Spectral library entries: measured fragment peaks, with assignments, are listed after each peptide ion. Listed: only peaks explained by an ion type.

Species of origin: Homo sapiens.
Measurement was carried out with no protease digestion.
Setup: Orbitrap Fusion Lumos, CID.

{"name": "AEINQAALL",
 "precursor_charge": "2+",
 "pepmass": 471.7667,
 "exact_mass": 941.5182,
 "msms": [[245.186,38,"y2+"],[314.171,21,"b3+"],[316.223,15,"y3+"],[387.260,41,"y4+"],[428.212,5,"b4+"],[556.273,44,"b5+"],[627.308,24,"b6+"],[629.364,7,"y6+"],[681.319,8,"b7-NH3+"],[698.345,64,"b7+"],[794.404,18,"b8-NH3+"],[811.432,100,"b8+"]]}
Chance of being right: 0.99

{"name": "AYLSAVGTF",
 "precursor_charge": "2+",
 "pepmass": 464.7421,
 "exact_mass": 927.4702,
 "msms": [[166.086,5,"y1+"],[267.133,5,"y2+"],[324.155,64,"y3+"],[423.226,15,"y4+"],[506.260,5,"b5+"],[581.291,6,"y6+"],[605.329,100,"b6+"]]}
Chance of being right: 0.99

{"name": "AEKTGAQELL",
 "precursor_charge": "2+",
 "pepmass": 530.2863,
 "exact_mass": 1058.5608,
 "msms": [[173.092,6,"a2+"],[201.087,17,"b2+"],[245.186,14,"y2+"],[329.182,16,"b3+"],[408.199,6,"b8++"],[430.228,8,"b4+"],[442.232,13,"internal AQEL"],[455.735,24,"b9-H2O++"],[464.740,100,"b9++"],[487.248,11,"b5+"],[502.287,12,"y4+"],[558.284,19,"b6+"],[686.347,27,"b7+"],[731.395,50,"y7+"],[815.397,44,"b8+"],[859.488,60,"y8+"],[928.476,35,"b9+"]]}
Chance of being right: 0.99